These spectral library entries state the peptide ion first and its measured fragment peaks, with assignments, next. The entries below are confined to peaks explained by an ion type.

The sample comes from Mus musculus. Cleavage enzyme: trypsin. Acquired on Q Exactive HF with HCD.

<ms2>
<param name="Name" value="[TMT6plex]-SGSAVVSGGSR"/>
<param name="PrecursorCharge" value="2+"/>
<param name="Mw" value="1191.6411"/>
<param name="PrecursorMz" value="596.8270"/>
<mz>145.061 158.092 175.119 202.082 230.170 245.124 262.151 289.114 289.207 302.146 315.166 317.202 359.167 374.224 376.193 433.261 446.199 461.255 463.226 504.298 532.292 545.268 562.294 587.821 603.367 631.361 661.363 702.435 730.429 732.398 817.462 819.427 876.454</mz>
<intensity>10 37 74 10 100 25 11 8 14 12 8 19 22 10 16 8 22 29 13 18 85 9 14 9 25 92 10 8 24 8 8 9 21</intensity>
<ann>"int(GS)" "y1-NH3" "y1" "int(SGG)" "cleaved tag" "y2-NH3" "y2" "int(SGGS)" "a1" "y3-NH3" "int(GSAV)" "b1" "y4-NH3" "b2" "y4" "a3" "y5-NH3" "b3" "y5" "a4" "b4" "y6-NH3" "y6" "p-H2O 2+" "a5" "b5" "y7" "a6" "b6" "y8" "b7" "y9" "y10"</ann>
</ms2>
Posterior probability: 0.99

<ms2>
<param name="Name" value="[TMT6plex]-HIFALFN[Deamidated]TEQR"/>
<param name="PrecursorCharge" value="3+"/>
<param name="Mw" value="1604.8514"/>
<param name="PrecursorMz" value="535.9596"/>
<mz>120.081 158.092 175.119 230.170 263.103 286.151 303.178 314.194 339.234 367.229 452.319 480.313 533.269 627.383 648.294 698.419 795.363 979.482</mz>
<intensity>100 3 15 22 4 6 24 6 10 71 3 47 23 12 11 15 14 4</intensity>
<ann>"imm. F" "y1-NH3" "y1" "cleaved tag" "int(FN[Deamidated])" "y2-NH3" "y2" "b3 2+" "a1" "b1" "a2" "b2" "y4" "b3" "y5" "b4" "y6" "y8"</ann>
</ms2>
Posterior probability: 0.99

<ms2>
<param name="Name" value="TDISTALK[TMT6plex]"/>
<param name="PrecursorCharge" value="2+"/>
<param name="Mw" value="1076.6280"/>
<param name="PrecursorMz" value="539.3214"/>
<mz>145.097 155.082 173.092 173.129 183.113 189.087 199.072 201.123 217.082 229.118 230.170 242.114 260.124 298.139 302.171 312.155 316.150 330.166 359.249 376.276 399.187 417.197 489.360 560.397 643.434 661.445 730.466 748.477 861.560</mz>
<intensity>13 4 5 5 5 43 2 22 74 4 56 13 3 4 2 4 4 6 2 100 5 2 74 43 2 29 3 34 2</intensity>
<ann>"int(TA-CO)" "int(TA-H2O)" "int(TA)" "int(IS-CO)" "int(IS-H2O)" "a2" "b2-H2O" "int(IS)" "b2" "int(DI)" "cleaved tag" "int(STA-H2O)" "int(STA)" "int(DIS-H2O)" "a3" "b3-H2O" "int(DIS)" "b3" "y1-NH3" "y1" "b4-H2O" "b4" "y2" "y3" "y4-H2O" "y4" "y5-H2O" "y5" "y6"</ann>
</ms2>
Posterior probability: 0.95